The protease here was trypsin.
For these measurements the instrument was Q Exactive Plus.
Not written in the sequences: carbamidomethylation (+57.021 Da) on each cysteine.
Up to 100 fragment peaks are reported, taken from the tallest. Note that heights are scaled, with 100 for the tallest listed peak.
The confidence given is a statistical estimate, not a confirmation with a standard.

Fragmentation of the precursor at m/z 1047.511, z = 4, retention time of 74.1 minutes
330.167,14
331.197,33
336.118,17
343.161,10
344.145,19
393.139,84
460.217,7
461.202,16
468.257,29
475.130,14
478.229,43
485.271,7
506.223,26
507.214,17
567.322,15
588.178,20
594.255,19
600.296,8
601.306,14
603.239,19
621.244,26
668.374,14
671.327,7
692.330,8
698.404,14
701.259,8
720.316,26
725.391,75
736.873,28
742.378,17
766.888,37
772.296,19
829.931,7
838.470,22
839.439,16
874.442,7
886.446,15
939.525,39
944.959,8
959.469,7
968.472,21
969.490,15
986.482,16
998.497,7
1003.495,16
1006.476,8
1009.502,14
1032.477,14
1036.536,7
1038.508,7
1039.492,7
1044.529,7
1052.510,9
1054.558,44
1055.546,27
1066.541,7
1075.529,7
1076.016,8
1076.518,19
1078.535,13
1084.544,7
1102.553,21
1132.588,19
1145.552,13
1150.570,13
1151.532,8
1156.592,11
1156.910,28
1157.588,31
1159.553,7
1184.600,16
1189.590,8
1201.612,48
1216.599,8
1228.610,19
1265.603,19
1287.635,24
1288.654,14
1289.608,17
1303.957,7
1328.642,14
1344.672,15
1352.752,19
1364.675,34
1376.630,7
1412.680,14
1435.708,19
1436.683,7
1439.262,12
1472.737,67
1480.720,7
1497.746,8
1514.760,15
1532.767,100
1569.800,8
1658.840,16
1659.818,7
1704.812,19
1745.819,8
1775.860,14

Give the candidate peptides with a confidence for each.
{"GGYDLDVSELFDGNNKFIADKLAGDPAYFDTLGTVHSPK": 0.99}

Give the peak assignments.
- 331.197: y(3) +SPK
- 468.257: y(4) +H
- 567.322: y(5) +V
- 668.374: y(6) +T
- 725.391: y(7) +G
- 838.470: y(8) +L
- 939.525: y(9) +T
- 1054.558: y(10) +D
- 1201.612: y(11) +F
- 601.306: y(11) 2+
- 1364.675: y(12) +Y
- 1435.708: y(13) +A
- 1532.767: y(14) +P
- 766.888: y(14) 2+
- 1704.812: y(16) +GD
- 1775.860: y(17) +A
- 944.959: y(18) 2+ +L
- 1066.541: y(20) 2+ +DK
- 1569.800: y(29) 2+
- 1084.544: y(30) 3+ +L
- 1156.592: y(32) 3+ +SE
- 1189.590: y(33) 3+ +V
- 1303.957: y(36) 3+ +DLD
- 393.139: b(4)
- 506.223: b(5) +L
- 621.244: b(6) +D
- 720.316: b(7) +V
- 1036.536: y(10)-H2O
- 1184.600: y(11)-NH3
- 1514.760: y(14)-H2O
- 1344.672: y(25)-NH3 2+
- 603.239: b(6)-H2O
- 478.229: a(5)
- 330.167: internal SEL
- 336.118: internal GYD
- 344.145: internal DLD
- 594.255: internal PAYFD

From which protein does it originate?
Carbonic anhydrase (ptca2, Q5W8G5), residues 45 to 83; number of other genes with the same peptide: 1.